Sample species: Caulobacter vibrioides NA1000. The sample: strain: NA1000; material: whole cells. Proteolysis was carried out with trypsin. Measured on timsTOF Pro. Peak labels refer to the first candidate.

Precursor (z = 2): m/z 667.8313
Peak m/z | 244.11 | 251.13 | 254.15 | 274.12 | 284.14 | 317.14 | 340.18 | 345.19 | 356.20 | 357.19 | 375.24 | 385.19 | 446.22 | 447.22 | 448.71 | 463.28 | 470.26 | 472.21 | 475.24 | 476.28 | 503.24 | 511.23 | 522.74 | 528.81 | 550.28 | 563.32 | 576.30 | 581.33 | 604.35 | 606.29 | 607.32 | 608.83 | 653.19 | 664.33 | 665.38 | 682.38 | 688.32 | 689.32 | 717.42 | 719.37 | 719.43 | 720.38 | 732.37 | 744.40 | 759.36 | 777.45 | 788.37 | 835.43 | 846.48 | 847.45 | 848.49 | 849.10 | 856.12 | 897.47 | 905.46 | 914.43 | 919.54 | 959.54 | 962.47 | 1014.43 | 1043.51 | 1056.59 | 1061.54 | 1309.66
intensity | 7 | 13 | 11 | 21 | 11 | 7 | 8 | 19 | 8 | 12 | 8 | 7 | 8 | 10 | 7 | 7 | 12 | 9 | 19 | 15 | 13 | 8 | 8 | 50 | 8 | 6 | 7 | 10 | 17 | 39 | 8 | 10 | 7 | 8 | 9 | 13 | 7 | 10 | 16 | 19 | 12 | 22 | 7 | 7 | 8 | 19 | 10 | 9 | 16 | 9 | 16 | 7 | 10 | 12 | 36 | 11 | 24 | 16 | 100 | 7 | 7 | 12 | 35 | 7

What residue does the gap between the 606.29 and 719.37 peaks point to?
The distance between the peaks is 113.08, which fits the residue mass of leucine or isoleucine (L/I), 113.08.

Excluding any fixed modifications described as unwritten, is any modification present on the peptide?
Negative.

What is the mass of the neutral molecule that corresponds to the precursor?
1333.648 Da, where the mass equals 2 times (m/z − 1.00728).

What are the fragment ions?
[(475.24, "y5"), (606.29, "y6"), (719.37, "y7"), (905.46, "y8"), (962.47, "y9"), (1061.54, "y10"), (274.12, "b3"), (1043.51, "y10-H2O")]

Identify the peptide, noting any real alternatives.
AAMVGWLMAEAGK 0.99

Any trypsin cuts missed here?
None.

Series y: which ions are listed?
y5, y6, y7, y8, y9 and y10.